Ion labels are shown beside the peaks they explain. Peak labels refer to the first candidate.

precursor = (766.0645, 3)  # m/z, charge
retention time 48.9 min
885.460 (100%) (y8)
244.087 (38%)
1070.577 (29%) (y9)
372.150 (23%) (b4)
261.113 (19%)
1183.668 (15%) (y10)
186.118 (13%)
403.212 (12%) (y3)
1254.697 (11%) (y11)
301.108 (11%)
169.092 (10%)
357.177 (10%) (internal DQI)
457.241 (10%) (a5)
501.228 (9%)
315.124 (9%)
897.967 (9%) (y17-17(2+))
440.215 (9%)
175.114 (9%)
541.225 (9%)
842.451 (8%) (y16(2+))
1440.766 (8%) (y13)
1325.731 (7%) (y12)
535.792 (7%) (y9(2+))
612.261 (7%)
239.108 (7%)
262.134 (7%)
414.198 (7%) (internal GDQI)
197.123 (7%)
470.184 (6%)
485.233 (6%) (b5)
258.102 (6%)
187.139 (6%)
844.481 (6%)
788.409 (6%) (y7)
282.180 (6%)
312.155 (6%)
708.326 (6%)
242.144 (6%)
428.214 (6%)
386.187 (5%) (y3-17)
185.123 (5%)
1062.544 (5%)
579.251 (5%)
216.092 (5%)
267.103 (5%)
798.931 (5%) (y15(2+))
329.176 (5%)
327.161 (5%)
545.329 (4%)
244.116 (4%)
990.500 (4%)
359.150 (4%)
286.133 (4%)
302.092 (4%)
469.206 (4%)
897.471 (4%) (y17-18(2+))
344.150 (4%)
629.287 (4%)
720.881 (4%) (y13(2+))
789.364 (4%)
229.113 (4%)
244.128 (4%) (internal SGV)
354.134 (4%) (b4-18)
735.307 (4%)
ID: AGDQIQSGVDAAIK[Carbamidomethyl]PGNTLPMR (confidence 0.90)
Modifications: carbamidomethylation on K14 | Elemental formula: C96H162N30O33S | Calculated mass: 2295.1641 Da | Error: +3.3 ppm | Intensity explained: 50% | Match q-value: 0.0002 | Precursor neutral mass: 2295.172 Da | Residues whose order the peaks leave open: A1-Q4, G8-V9, G16-L19, P20-R22

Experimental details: The sample was obtained from Escherichia coli. The digestion used trypsin. Instrument and fragmentation method: Q Exactive, HCD.